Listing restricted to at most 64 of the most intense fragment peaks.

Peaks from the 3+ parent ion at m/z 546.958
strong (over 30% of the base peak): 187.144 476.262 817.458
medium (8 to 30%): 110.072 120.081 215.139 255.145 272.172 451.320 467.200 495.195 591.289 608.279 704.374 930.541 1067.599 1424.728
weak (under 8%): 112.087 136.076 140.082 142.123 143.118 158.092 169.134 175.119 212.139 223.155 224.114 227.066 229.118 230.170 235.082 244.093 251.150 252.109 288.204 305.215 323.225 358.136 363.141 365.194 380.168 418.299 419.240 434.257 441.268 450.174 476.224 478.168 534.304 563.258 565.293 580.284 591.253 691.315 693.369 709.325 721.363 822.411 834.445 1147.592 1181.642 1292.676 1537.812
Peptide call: TLDQNHLLLDGFPR
Assignment confidence: 0.99
Modified residues: none | Chemical formula: C73H115N21O22 | Cleavages seen: 12 of 13
Annotation: 110.072 = immonium H | 112.087 = immonium R-NH3 | 120.081 = immonium F | 158.092 = y1-NH3 | 175.119 = y1 | 187.144 = a2 | 215.139 = b2 | 223.155 = int. HL-CO | 224.114 = int. NH-CO | 229.118 = int. LD | 244.093 = int. DQ | 251.150 = int. HL | 252.109 = int. NH | 255.145 = y2-NH3 | 272.172 = y2 | 358.136 = int. DQN | 365.194 = int. NHL | 380.168 = int. QNH | 419.240 = y3 | 476.262 = y4 | 495.195 = int. DQNH | 534.304 = y9^2 | 591.289 = y5 | 691.315 = b6-H2O | 704.374 = y6 | 709.325 = b6 | 817.458 = y7 | 822.411 = b7 | 930.541 = y8 | 1067.599 = y9 | 1181.642 = y10 | 1292.676 = y11-NH3 | 1424.728 = y12 | 1537.812 = y13

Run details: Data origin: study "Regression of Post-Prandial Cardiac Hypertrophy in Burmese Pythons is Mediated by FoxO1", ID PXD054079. Organism(s): Python bivittatus. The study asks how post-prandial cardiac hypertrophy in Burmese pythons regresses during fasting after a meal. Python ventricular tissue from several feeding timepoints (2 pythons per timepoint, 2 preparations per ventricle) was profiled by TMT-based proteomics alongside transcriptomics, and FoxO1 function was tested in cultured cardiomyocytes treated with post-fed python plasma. The sample: material: heart ventricle tissue; mixed: pooled feeding timepoints (TMT multiplex). Peptides were produced with trypsin as the protease. Data acquired on Q Exactive HF-X. Multiply charged fragments may be listed at their singly charged m/z, since the data were charge-deconvoluted.